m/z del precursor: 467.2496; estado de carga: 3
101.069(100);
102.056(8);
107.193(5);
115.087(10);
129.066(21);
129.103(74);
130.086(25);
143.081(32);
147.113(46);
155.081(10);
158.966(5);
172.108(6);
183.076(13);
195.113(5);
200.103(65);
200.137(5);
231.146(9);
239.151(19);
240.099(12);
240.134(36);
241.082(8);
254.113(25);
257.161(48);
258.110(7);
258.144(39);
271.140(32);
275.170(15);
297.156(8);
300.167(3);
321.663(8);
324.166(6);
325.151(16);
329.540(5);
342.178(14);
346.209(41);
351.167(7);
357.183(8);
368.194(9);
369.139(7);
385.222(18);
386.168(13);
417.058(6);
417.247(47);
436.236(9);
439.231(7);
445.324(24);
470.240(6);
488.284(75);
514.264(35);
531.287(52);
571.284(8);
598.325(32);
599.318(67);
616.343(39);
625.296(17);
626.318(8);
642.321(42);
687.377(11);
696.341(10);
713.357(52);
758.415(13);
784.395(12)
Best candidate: KQQEQAAQAAAQK (0.99)
Modified residues: none
Explained intensity: 70%
Bonds covered: 11 of 12
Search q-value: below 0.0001
Measured neutral mass: 1398.727 Da
Order taken from the database: K1-Q2
Ions assigned: imm E (102.056), AA-CO internal (115.087), y1-H2O (129.103), y1-NH3 (130.086), AA internal (143.081), y1 (147.113), QA-CO internal (172.108), QA internal (200.103), b2-H2O (239.151), QE-H2O internal (240.099), b2-NH3 (240.134), b2 (257.161), QE internal (258.110), y2-NH3 (258.144), QAA internal (271.140), y2 (275.170), b5^2 (321.663), AAQA internal (342.178), y3 (346.209), b6^2 (357.183), b3-NH3 (368.194), b3 (385.222), QQE internal (386.168), y4 (417.247), y5 (488.284), b4 (514.264), y6-NH3 (599.318), y6 (616.343), b5-NH3 (625.296), b5 (642.321), y7 (687.377), b6 (713.357), y8 (758.415), b7 (784.395)

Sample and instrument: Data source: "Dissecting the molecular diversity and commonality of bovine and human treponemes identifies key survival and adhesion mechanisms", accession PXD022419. Experimental condition: material: cell pellet. Proteins were subjected to digestion with trypsin. Recorded on Q Exactive.